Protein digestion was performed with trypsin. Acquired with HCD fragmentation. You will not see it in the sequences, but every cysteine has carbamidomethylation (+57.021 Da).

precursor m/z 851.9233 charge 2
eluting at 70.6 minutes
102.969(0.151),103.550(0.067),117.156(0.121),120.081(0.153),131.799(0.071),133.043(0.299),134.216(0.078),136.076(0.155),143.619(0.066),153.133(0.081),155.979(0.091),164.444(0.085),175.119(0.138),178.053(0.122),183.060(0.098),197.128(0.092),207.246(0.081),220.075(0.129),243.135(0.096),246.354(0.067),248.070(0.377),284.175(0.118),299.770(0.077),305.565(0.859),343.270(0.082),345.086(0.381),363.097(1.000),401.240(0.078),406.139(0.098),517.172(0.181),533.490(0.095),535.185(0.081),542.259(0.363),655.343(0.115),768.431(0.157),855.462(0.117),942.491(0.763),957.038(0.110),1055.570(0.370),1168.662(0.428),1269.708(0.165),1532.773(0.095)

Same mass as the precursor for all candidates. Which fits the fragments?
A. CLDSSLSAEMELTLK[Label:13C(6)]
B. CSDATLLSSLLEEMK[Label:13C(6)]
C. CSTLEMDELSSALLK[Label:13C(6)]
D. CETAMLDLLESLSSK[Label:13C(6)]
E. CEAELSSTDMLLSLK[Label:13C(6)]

The answer is CSDATLLSSLLEEMK[Label:13C(6)], option B. Match counts for b and y ions: 1 for A, 13 for B, 2 for C, 1 for D and 1 for E.

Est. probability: 99%
Assigned peaks: 133.04 -> a1; 153.13 -> y1; 220.08 -> a2; 243.14 -> internal-LE; 248.07 -> b2; 284.18 -> y2; 345.09 -> b3-H2O; 363.10 -> b3; 401.24 -> internal-LLSS; 517.17 -> b5-H2O; 535.19 -> b5; 542.26 -> y4; 655.34 -> y5; 768.43 -> y6; 855.46 -> y7; 942.49 -> y8; 1055.57 -> y9; 1168.66 -> y10; 1269.71 -> y11